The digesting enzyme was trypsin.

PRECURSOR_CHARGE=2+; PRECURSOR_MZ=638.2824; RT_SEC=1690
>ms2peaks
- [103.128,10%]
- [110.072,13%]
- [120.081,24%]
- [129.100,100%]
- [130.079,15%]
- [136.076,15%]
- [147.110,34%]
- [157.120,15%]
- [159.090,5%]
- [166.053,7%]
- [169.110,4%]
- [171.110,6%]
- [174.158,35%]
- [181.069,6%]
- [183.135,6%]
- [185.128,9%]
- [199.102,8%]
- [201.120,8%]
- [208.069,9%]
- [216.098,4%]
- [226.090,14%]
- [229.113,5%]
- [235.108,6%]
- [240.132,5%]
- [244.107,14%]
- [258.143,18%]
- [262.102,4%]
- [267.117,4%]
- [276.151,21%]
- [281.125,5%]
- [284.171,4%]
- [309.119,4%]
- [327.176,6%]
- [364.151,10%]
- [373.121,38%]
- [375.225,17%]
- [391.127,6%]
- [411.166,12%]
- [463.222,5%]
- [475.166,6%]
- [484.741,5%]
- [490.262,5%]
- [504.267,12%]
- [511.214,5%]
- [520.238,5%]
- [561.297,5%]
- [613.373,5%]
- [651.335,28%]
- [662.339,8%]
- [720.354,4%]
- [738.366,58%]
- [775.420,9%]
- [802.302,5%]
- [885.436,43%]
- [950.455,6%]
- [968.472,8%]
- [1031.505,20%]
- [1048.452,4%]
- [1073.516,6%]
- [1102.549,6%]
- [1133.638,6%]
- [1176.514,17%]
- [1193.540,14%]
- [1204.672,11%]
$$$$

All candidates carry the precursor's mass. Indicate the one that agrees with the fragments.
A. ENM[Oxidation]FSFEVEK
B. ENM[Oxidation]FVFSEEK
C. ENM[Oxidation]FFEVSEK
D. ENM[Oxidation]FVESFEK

Answer A: ENM[Oxidation]FSFEVEK. The number of matched b and y ions is 8 for A, 5 for B, 5 for C and 5 for D.

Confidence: almost certain, 99%
Fragment annotation: y6 at 738.366, y7 at 885.436, b3-H2O at 373.121, y1 at 147.110, y5 at 651.335, imm(F) at 120.081, y2 at 276.151, y2-H2O at 258.143, y3 at 375.225, y4 at 504.267, internal SFE at 364.151, y8-CH4SO at 968.472, b3 at 391.127, internal SFEV at 463.222, y6-H2O at 720.354, a2 at 216.098